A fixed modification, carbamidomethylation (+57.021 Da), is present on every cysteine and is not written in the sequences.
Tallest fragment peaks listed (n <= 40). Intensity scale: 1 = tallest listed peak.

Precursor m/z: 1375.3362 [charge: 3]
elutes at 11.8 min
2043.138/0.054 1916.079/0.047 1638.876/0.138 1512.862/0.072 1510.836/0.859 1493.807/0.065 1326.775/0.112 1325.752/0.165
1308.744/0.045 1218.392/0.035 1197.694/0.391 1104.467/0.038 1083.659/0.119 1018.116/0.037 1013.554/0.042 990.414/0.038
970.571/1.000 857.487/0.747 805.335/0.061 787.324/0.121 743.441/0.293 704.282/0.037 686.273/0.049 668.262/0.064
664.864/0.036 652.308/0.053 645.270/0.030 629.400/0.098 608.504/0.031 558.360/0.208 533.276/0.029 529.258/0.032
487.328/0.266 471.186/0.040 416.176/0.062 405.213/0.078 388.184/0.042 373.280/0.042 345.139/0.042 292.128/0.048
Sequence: N[+0.9840]GTSGASGATGQNGQTYSEQAIQYLQGQQNILNNAANLLK
Reliability: 0.85
PTMs: deamidation on N1 | Theoretical neutral mass: 4122.9843 Da | Mass error: +0.6 ppm | Explained intensity: 90% | Bond coverage: 17 of 39 | Source protein: Outer membrane porin and adhesin HopC putative signal peptide (NCTC13094_01042, A0A377RUY5) | Position in protein: 192-231 | Observed mass: 4122.987 Da | Order not fixed by the main ion series: N1-A9, G11-Q12, G14-I22, Q23-L25, G27-Q28, L38-K40
Assignments:
2043.138/0.054(y18) 1916.079/0.047(unassigned) 1638.876/0.138(y15) 1512.862/0.072(unassigned) 1510.836/0.859(y14) 1493.807/0.065(y14-NH3) 1326.775/0.112(unassigned) 1325.752/0.165(y12)
1308.744/0.045(y12-NH3) 1218.392/0.035(unassigned) 1197.694/0.391(y11) 1104.467/0.038(b13) 1083.659/0.119(y10) 1018.116/0.037(unassigned) 1013.554/0.042(y18-NH3++) 990.414/0.038(b12)
970.571/1.000(y9) 857.487/0.747(y8) 805.335/0.061(b10) 787.324/0.121(b10-H2O) 743.441/0.293(y7) 704.282/0.037(b9) 686.273/0.049(b9-H2O) 668.262/0.064(unassigned)
664.864/0.036(unassigned) 652.308/0.053(unassigned) 645.270/0.030(unassigned) 629.400/0.098(y6) 608.504/0.031(unassigned) 558.360/0.208(y5) 533.276/0.029(internal-QYLQ) 529.258/0.032(unassigned)
487.328/0.266(y4) 471.186/0.040(b6-H2O) 416.176/0.062(internal-SEQA) 405.213/0.078(internal-IQY) 388.184/0.042(unassigned) 373.280/0.042(y3) 345.139/0.042(internal-SEQ) 292.128/0.048(internal-QY)

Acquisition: The sample: organism: Helicobacter pylori. The protein sample was treated with trypsin for digestion.